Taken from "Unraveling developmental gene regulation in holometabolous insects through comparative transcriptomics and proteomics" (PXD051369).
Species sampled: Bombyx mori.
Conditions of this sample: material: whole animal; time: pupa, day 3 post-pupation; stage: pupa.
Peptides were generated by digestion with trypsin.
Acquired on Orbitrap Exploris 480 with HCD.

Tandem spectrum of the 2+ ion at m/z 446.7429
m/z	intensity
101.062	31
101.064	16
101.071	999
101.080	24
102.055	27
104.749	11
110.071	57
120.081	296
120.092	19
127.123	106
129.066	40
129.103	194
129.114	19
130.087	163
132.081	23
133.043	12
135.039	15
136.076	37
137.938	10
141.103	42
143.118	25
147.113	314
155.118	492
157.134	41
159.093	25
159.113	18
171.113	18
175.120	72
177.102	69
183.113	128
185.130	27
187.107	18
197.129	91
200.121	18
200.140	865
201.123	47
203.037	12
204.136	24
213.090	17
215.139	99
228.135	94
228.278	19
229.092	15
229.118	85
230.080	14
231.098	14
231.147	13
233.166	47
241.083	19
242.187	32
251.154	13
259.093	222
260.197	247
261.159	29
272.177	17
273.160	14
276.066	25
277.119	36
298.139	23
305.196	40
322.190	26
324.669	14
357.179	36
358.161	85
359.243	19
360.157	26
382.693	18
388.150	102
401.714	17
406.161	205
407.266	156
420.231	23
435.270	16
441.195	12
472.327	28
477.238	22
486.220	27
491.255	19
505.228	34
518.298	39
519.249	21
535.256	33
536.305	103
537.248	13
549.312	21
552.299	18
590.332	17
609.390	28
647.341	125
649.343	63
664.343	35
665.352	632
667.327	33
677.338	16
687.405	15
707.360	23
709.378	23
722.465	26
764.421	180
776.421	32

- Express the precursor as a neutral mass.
  891.471 Da, obtained as 2 × (m/z − 1.00728).

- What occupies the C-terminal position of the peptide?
  K, lysine.

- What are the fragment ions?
  147.11 → y1 +K
260.20 → y2 +L
407.27 → y3 +F
536.31 → y4 +E
665.35 → y5 +E
764.42 → y6 +V
129.07 → b1 +[Carbamidomethyl]-A
228.14 → b2 +V
357.18 → b3 +E
486.22 → b4 +E
129.10 → y1-18
130.09 → y1-17
242.19 → y2-18
518.30 → y4-18
647.34 → y5-18
324.67 → y5-17^2
101.07 → a1
200.14 → a2
201.12 → int VE-28
229.12 → int VE
231.10 → int EE-28
233.17 → int FL-28
241.08 → int EE-18
259.09 → int EE
261.16 → int FL
277.12 → int EF
358.16 → int VEE
388.15 → int EEF-18
406.16 → int EEF
505.23 → int VEEF
519.25 → int EEFL
102.06 → imm E
120.08 → imm F

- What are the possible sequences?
  [Carbamidomethyl]-AVEEFLK
Match confidence: very likely

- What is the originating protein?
  Sex-specific storage-protein 2 (SP2, P20613), residues 78 to 84 (shared; other genes: 1).

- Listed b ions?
  b1, b2, b3 and b4.

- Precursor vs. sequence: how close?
  The theoretical m/z is 446.7424, which gives an error of +1.2 ppm.

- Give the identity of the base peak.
  The peak at m/z 101.071 is the ion a1, which here means the first residue (A), charge 1+, minus CO.